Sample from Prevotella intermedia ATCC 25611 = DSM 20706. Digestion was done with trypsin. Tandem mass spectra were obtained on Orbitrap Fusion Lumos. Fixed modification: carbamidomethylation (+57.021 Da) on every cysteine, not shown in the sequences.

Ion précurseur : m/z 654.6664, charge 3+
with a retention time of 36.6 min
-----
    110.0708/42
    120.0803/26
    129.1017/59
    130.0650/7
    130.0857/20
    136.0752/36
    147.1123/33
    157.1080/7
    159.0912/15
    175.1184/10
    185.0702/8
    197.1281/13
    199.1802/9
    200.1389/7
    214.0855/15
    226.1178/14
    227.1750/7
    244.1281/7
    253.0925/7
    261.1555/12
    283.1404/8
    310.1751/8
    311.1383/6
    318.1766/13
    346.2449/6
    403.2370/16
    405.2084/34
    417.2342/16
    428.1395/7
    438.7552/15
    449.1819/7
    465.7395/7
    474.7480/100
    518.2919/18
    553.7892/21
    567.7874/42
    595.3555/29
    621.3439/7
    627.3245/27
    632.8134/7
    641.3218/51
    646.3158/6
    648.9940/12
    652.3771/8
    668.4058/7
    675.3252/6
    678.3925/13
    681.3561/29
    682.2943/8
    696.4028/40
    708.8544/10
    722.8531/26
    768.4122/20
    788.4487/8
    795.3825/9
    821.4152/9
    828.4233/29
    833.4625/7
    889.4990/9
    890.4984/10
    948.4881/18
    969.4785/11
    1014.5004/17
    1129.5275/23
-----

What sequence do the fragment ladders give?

A neutral mass of 1960.977 Da follows from the precursor at m/z 654.6664 with charge 3+.

y ions: C-terminus first, starting mass water plus a proton (19.018):
y1 147.1123: +128.0945 = K
y2 261.1555: +114.0432 = N
y3 318.1766: +57.0211 = G
y4 405.2084: +87.0318 = S
y5 518.2919: +113.0835 = L/I
y6 681.3561: +163.0642 = Y
y7 828.4233: +147.0672 = F
y8 1014.5004: +186.0771 = W
y9 1129.5275: +115.0271 = D
The last y ion falls 832.46 short of MH+, which corresponds to a stretch of undetermined residues

Starting from a proton (1.007), the b series reads from the N-terminus:
b? 595.3555: +594.3482 = a stretch of undetermined residues
b? 696.4028: +101.0473 = T
b? 833.4625: +137.0597 = H
b? 948.4881: +115.0256 = D

That gives <594.3482>THDWFYLSGNK; these steps do not settle the rest. Any L could be I.

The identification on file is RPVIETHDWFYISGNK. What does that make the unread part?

RPVIE weighs 594.349, for the gap of 594.3482.
Total: 1960.980 Da calculated, 1960.977 Da from the precursor.

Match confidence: 99%
Labelled peaks:
* 110.0708 = Imm-H
* 120.0803 = Imm-F
* 129.1017 = y1-H2O
* 130.0857 = y1-NH3
* 136.0752 = Imm-Y
* 147.1123 = y1
* 159.0912 = Imm-W
* 197.1281 = PV internal
* 244.1281 = y2-NH3
* 253.0925 = HD internal
* 261.1555 = y2
* 311.1383 = FY internal
* 318.1766 = y3
* 405.2084 = y4
* 417.2342 = b7(2+)
* 449.1819 = DWF internal
* 465.7395 = b8-H2O(2+)
* 474.7480 = b8(2+)
* 518.2919 = y5
* 567.7874 = b9(2+)
* 595.3555 = b5
* 632.8134 = b10-NH3(2+)
* 641.3218 = b10(2+)
* 648.9940 = p-NH3(3+)
* 668.4058 = a6
* 678.3925 = b6-H2O
* 681.3561 = y6
* 696.4028 = b6
* 722.8531 = b11(2+)
* 828.4233 = y7
* 833.4625 = b7
* 948.4881 = b8
* 1014.5004 = y8
* 1129.5275 = y9